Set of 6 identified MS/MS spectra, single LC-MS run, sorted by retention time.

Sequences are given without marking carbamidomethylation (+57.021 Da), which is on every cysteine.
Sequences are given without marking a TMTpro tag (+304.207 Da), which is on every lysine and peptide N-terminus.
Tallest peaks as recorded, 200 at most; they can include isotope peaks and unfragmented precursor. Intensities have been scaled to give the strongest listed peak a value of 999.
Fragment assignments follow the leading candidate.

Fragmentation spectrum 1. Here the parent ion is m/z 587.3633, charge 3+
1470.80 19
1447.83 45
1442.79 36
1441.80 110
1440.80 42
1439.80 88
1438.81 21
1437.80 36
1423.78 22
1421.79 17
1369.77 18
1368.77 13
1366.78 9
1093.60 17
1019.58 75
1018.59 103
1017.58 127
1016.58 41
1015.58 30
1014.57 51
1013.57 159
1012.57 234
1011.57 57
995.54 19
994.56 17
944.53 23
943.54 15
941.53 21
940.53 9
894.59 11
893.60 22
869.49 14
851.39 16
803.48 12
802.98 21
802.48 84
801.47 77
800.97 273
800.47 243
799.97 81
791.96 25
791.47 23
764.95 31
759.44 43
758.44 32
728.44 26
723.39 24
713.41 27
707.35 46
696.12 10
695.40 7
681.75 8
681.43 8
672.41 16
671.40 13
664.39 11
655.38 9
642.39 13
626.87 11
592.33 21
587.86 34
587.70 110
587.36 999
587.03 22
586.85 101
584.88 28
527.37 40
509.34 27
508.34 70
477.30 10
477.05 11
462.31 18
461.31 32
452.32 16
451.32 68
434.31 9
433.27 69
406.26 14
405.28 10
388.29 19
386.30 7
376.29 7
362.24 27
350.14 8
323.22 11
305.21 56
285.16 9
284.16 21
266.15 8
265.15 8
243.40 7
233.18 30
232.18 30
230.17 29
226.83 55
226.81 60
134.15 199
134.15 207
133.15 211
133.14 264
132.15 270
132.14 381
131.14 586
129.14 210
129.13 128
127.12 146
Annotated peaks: y1 +K (451.32) | y2 +G (508.34) | y4^2+ +LK (527.37) | y5^2+ +D (584.88) | y6^2+ +D (642.39) | b1 +T (406.26) | b2 +A (477.30) | b3 +D (592.33) | b4 +D (707.35) | b6^2+ +LK (626.87) | b7^2+ +G (655.38) | intact tag (305.21) | tag reporter (127.12) | tag reporter (129.13) | tag reporter (129.14) | tag reporter (131.14) | tag reporter (132.14) | tag reporter (132.15) | tag reporter (133.14) | tag reporter (133.15) | tag reporter (134.15) | tag reporter (134.15) | y1 isotope (452.32) | y2 isotope (509.34)
Possible sequences:
  TADDLKGK | 90%
Modified residues: only the fixed ones
Mass error: +1.1 ppm
Matched intensity: 41%
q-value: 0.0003

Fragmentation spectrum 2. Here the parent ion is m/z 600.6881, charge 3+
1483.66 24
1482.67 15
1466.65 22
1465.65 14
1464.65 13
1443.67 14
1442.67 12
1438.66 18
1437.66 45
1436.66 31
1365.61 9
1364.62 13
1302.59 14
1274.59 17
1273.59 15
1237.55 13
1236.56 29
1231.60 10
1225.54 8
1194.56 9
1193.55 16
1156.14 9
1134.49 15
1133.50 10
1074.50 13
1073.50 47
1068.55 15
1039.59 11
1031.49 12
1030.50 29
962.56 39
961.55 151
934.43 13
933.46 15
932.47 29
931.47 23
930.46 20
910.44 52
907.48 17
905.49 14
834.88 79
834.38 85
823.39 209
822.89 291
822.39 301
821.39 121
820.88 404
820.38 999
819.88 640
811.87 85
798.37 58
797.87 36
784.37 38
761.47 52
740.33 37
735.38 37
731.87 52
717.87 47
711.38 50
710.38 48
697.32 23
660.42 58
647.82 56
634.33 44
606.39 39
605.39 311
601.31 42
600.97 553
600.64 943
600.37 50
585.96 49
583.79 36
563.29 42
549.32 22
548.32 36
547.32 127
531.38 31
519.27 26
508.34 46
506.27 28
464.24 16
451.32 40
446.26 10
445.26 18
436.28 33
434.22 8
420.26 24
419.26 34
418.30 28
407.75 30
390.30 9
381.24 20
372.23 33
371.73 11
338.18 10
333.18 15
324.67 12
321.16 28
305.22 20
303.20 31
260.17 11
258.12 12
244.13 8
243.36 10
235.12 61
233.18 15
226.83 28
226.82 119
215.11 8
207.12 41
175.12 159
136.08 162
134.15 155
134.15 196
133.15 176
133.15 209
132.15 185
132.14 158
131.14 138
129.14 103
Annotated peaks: y1 +K (451.32) | y2 +G (508.34) | y3 +P (605.39) | y3^2+ (303.20) | y4^2+ +H (371.73) | y7 +AEP (1039.59) | b1 +L (418.30) | b2 +L (531.38) | b3 +E (660.42) | b4 +T (761.47) | b6 +AE (961.55) | a1 (390.30) | intact tag (305.22) | tag reporter (129.14) | tag reporter (131.14) | tag reporter (132.14) | tag reporter (132.15) | tag reporter (133.15) | tag reporter (133.15) | tag reporter (134.15) | tag reporter (134.15) | y3 isotope (606.39) | b6 isotope (962.56)
Possible sequences:
  LLETAEPHPGK | 90%
Modified residues: only the fixed ones
Mass error: -0.8 ppm
Matched intensity: 23%
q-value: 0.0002

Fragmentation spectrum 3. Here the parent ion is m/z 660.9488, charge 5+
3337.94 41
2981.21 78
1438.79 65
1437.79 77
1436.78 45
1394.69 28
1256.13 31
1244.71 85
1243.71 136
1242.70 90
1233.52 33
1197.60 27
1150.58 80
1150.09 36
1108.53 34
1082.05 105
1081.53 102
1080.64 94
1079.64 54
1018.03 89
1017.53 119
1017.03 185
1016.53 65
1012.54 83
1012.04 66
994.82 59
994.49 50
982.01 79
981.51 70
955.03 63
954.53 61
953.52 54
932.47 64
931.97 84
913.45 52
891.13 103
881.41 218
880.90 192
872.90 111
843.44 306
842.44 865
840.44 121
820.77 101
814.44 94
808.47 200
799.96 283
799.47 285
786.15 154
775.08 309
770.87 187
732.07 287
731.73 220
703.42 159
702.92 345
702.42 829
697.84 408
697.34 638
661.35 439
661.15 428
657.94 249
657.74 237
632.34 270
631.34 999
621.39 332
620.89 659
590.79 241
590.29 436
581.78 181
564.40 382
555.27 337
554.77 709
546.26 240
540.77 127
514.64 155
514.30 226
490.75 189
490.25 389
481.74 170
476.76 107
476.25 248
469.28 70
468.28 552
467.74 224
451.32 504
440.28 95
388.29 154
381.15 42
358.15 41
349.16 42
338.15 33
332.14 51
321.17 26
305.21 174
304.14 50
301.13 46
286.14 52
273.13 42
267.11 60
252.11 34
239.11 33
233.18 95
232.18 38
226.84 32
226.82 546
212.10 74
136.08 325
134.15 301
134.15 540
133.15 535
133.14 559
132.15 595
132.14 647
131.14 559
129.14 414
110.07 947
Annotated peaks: y1 +K (451.32) | y2 +I (564.40) | y4 +ED (808.47) | y5^2+ +K (620.89) | y6^2+ +Y (702.42) | y7^3+ +H (514.30) | y8^2+ +G (799.47) | y10^2+ +FY (954.53) | y11^2+ +D (1012.04) | y13^3+ +AV (731.73) | b1 +Y (468.28) | b2 +Y (631.34) | b4 +PN (842.44) | b5^2+ +H (490.25) | b6^2+ +E (554.77) | b7^2+ +A (590.29) | b9^2+ +VD (697.34) | b10^2+ +F (770.87) | b5-NH3^2+ (481.74) | b6-NH3^2+ (546.26) | b7-NH3^2+ (581.78) | a1 (440.28) | a4 (814.44) | PN internal (212.10) | HE-CO internal (239.11) | NH internal (252.11) | HE internal (267.11) | HY-CO internal (273.13) | AVD internal (286.14) | HY internal (301.13) | HEA internal (338.15) | PNH internal (349.16) | YGH internal (358.15) | NHE internal (381.15) | YKED internal (840.44) | imm(H) (110.07) | imm(Y) (136.08) | intact tag (305.21) | tag reporter (129.14) | tag reporter (131.14) | tag reporter (132.14) | tag reporter (132.15) | tag reporter (133.14) | tag reporter (133.15) | tag reporter (134.15) | tag reporter (134.15) | b1 isotope (469.28) | b5^2+ isotope (490.75) | y7^3+ isotope (514.64) | b6^2+ isotope (555.27) | b7^2+ isotope (590.79) | y5^2+ isotope (621.39) | b2 isotope (632.34) | b9^2+ isotope (697.84) | y6^2+ isotope (702.92) | y6^2+ 2nd isotope (703.42) | y13^3+ isotope (732.07) | y8^2+ isotope (799.96) | b4 isotope (843.44) | y10^2+ isotope (955.03) | y11^2+ isotope (1012.54)
Possible sequences:
  YYPNHEAVDFYGHYKEDIK | 99%
Modified residues: only the fixed ones
Mass error: +0.1 ppm
Matched intensity: 74%
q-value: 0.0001

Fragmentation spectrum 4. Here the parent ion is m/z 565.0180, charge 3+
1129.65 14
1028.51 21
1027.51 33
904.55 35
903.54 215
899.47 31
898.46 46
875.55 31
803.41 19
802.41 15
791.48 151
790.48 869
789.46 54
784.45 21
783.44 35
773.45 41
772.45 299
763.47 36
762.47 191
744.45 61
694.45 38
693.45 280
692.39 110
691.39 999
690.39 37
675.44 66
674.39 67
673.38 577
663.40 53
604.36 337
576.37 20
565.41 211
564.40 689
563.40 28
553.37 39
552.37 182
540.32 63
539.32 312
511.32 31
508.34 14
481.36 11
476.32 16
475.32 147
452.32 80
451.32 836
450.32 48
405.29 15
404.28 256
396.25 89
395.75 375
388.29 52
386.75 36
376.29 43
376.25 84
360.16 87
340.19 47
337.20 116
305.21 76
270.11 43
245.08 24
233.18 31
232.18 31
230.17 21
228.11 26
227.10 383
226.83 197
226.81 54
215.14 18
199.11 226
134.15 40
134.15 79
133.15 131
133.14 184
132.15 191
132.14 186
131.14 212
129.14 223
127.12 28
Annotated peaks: y1 +K (451.32) | y3 +EI (693.45) | y4^2+ +P (395.75) | b1 +V (404.28) | b2 +A (475.32) | b3 +E (604.36) | b4 +S (691.39) | b6 +VI (903.54) | b8 +PE (1129.65) | y3-H2O (675.44) | y4-H2O^2+ (386.75) | b4-H2O (673.38) | b5-H2O (772.45) | a1 (376.29) | a3 (576.37) | a4 (663.40) | a6 (875.55) | PE-CO internal (199.11) | PE internal (227.10) | IPE internal (340.19) | intact tag (305.21) | tag reporter (127.12) | tag reporter (129.14) | tag reporter (131.14) | tag reporter (132.14) | tag reporter (132.15) | tag reporter (133.14) | tag reporter (133.15) | tag reporter (134.15) | tag reporter (134.15) | PE internal isotope (228.11) | y4^2+ isotope (396.25) | b1 isotope (405.29) | y1 isotope (452.32) | b2 isotope (476.32) | b4-H2O isotope (674.39) | b4 isotope (692.39) | y3 isotope (694.45) | b5-H2O isotope (773.45) | b6 isotope (904.55)
Possible sequences:
  VAESVIPEIK | 99%
Modified residues: only the fixed ones
Mass error: +0.2 ppm
Matched intensity: 64%
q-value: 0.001

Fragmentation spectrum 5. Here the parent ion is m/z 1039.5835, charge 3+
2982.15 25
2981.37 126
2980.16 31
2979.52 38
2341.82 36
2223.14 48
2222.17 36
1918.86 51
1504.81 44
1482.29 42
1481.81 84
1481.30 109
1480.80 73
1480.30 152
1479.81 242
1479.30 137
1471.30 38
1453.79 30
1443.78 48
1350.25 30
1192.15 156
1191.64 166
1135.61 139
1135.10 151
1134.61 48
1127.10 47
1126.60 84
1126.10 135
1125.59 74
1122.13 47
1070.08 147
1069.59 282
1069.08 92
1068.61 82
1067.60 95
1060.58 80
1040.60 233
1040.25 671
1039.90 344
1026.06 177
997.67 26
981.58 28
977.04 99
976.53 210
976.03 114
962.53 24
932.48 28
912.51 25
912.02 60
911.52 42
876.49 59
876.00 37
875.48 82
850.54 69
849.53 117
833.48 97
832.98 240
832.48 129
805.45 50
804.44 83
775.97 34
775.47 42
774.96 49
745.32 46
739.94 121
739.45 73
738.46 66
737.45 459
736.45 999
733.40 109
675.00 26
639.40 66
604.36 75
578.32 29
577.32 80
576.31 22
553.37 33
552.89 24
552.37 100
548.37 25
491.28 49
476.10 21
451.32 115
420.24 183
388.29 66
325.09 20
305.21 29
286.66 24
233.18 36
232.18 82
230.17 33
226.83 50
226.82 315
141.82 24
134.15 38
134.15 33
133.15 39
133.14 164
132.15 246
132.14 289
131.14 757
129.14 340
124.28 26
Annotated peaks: y1 +K (451.32) | y2 +T (552.37) | y3 +S (639.40) | y4 +P (736.45) | y5 +I (849.53) | y7 +SM (1067.60) | y11 (1453.79) | b1 +D (420.24) | b2 +A (491.28) | b3 +L (604.36) | b4 +E (733.40) | b5 +A (804.44) | b6 +A (875.48) | b7 +G (932.48) | b9^2+ +LK (739.45) | b10^2+ +A (774.96) | b11^2+ +D (832.48) | b12^2+ +S (876.00) | b13^2+ +A (911.52) | b14^2+ +E (976.03) | b16^2+ +VS (1069.08) | b17^2+ +M (1134.61) | b16-NH3^2+ (1060.58) | b17-H2O^2+ (1125.59) | b17-NH3^2+ (1126.10) | intact tag (305.21) | tag reporter (129.14) | tag reporter (131.14) | tag reporter (132.14) | tag reporter (132.15) | tag reporter (133.14) | tag reporter (133.15) | tag reporter (134.15) | tag reporter (134.15) | y2 isotope (553.37) | y4 isotope (737.45) | y4 2nd isotope (738.46) | b9^2+ isotope (739.94) | b10^2+ isotope (775.47) | b10^2+ 2nd isotope (775.97) | b5 isotope (805.45) | b11^2+ isotope (832.98) | b11^2+ 2nd isotope (833.48) | y5 isotope (850.54) | b12^2+ isotope (876.49) | b13^2+ isotope (912.02) | b13^2+ 2nd isotope (912.51) | b14^2+ isotope (976.53) | b14^2+ 2nd isotope (977.04) | y7 isotope (1068.61) | b17-NH3^2+ isotope (1126.60) | b17-NH3^2+ 2nd isotope (1127.10)
Possible sequences:
  DALEAAGLKADSAEVSMIPSTK | 99%
Modified residues: only the fixed ones
Mass error: +1.0 ppm
Matched intensity: 58%
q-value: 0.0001

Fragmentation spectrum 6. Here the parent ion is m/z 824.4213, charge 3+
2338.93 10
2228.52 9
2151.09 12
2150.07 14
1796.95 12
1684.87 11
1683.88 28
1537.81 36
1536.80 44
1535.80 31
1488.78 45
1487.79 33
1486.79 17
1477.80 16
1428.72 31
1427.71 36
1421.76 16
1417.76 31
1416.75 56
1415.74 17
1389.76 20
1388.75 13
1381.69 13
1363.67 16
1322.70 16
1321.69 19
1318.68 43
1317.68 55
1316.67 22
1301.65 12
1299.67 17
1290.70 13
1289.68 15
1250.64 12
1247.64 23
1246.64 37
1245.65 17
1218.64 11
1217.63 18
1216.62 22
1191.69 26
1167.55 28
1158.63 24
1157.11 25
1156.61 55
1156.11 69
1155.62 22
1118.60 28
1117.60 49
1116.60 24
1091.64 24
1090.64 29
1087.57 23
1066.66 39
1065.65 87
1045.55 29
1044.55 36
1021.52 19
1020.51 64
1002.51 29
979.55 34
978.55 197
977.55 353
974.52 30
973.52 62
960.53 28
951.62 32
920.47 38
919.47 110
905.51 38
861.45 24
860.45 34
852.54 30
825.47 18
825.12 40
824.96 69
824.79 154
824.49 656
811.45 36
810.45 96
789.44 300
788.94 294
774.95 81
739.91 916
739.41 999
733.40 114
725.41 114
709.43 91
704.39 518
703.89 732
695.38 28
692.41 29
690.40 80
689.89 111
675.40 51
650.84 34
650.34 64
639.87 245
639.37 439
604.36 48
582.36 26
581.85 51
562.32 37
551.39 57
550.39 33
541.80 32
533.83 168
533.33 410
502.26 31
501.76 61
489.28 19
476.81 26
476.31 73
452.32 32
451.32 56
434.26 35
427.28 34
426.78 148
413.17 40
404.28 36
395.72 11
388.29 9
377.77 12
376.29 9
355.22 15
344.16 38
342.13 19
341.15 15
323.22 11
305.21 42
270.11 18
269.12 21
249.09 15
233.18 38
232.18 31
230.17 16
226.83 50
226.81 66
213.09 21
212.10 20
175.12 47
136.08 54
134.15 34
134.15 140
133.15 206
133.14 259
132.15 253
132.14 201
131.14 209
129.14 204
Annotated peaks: y1 +R (175.12) | y7 (860.45) | y9 +NL (1087.57) | y10 +E (1216.62) | y12 +PN (1427.71) | b1 +V (404.28) | b4 +YWG (810.45) | b5 +Y (973.52) | b6 +A (1044.55) | a1 (376.29) | imm(Y) (136.08) | intact tag (305.21) | tag reporter (129.14) | tag reporter (131.14) | tag reporter (132.14) | tag reporter (132.15) | tag reporter (133.14) | tag reporter (133.15) | tag reporter (134.15) | tag reporter (134.15) | b4 isotope (811.45) | y7 isotope (861.45) | b5 isotope (974.52) | b6 isotope (1045.55) | y10 isotope (1217.63) | y10 2nd isotope (1218.64) | y12 isotope (1428.72)
Possible sequences:
  VYWGYAPNENLSNEELIR | 90%
Modified residues: only the fixed ones
Mass error: -1.3 ppm
Matched intensity: 17%
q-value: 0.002

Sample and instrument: Proteins were digested with trypsin. The measurements were made on Orbitrap Fusion Lumos.